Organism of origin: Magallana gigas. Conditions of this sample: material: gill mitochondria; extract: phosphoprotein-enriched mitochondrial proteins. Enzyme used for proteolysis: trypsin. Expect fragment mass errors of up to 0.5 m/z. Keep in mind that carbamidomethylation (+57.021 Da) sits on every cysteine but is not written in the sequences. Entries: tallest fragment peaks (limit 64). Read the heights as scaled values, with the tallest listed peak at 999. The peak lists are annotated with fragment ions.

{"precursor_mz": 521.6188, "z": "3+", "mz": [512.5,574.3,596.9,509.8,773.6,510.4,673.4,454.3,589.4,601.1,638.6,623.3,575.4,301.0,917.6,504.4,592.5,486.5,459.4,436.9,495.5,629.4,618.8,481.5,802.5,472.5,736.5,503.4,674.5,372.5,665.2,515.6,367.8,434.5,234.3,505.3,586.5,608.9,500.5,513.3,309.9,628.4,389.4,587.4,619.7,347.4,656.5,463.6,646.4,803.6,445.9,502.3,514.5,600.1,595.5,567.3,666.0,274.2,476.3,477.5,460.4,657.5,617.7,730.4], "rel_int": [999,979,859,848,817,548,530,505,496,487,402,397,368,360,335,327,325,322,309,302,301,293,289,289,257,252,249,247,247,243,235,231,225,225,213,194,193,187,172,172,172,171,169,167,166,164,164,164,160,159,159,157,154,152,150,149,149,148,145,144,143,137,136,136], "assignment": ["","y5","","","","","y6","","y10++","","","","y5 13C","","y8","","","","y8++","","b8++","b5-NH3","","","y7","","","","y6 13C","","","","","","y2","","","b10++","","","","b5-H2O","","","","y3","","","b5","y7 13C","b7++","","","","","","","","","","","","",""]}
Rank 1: QKEFIDEVNILSK
Chance of being right: 0.99
Alternative assignments: -
Formula: C70H115N17O23 | Theoretical neutral mass: 1561.8352 Da | Precursor error: -0.4 ppm | Observed mass: 1561.835 Da